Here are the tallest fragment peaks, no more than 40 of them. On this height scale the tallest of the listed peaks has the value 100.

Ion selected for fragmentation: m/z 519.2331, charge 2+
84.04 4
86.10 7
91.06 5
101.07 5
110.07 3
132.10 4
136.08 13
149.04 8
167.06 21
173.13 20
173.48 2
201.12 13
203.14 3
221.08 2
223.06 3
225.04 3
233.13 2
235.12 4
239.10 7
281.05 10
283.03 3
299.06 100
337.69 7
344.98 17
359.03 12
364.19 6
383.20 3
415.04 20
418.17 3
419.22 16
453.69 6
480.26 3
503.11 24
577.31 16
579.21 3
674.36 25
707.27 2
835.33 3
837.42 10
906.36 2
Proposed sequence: SM[Oxidation]TDGAQQAL (confidence 0.90)
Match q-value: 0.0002
From protein: Replication factor C subunit 2 (RFC2, P35250)
Protein positions: 145-154
Measured neutral mass: 1036.452 Da
Peak annotations: 132.10 = y_1, 203.14 = y_2, 579.21 = b_6, 707.27 = b_7, 835.33 = b_8, 906.36 = b_9, 84.04 = Imm-Q-NH3, 86.10 = Imm-L/I, 101.07 = Imm-Q
Probable co-eluting peptide: TVYPPPHQV (2+, m/z 519.28): 201.12 = b_2, 364.19 = b_3, 383.20 = y_3, 480.26 = y_4, 577.31 = y_5, 674.36 = y_6, 837.42 = y_7

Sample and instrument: The sample was prepared from Homo sapiens. Sample details: run type: fraction series; strain: SK-N-MC expressing HLA-A*02:01; material: cells; health: Ewing sarcoma; treatment: interferon gamma; dose: 100 IU/mL; time: 24 h; extract: HLA class I peptides (bb7.2 immunoprecipitation); fraction: 2. The peptides were not produced by a protease digestion step. The mass spectrometer used was Orbitrap Fusion, with HCD as the fragmentation method.